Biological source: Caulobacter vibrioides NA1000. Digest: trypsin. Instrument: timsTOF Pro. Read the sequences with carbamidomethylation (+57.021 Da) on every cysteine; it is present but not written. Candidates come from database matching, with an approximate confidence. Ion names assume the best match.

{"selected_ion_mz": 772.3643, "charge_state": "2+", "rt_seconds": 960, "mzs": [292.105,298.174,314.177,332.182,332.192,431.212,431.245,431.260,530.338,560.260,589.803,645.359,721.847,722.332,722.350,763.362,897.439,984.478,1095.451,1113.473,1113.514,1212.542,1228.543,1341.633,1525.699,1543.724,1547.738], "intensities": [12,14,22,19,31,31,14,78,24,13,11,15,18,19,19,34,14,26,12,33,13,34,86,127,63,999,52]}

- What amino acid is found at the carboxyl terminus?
  It is lysine (K).

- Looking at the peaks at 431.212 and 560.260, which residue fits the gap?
  Peak-to-peak difference 129.048; matches glutamate (E), residue mass 129.043.

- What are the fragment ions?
  1543.724 → prec
1341.633 → y12
1228.543 → y11
431.260 → y4
763.362 → prec-H2O++
1212.542 → b11
1113.473 → b10
431.212 → b4
332.192 → y3
984.478 → y9
530.338 → y5
722.350 → y13++ iso1
721.847 → y13++
645.359 → y6
298.174 → b3-H2O
897.439 → y8
560.260 → b5
1113.514 → y10
1095.451 → b10-H2O

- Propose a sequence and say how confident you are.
  1. TTIDESDHDVVQGK	0.99

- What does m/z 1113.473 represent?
  The peak at m/z 1113.473 is the ion b10, which here means the first 10 residues (TTIDESDHDV), charge 1+.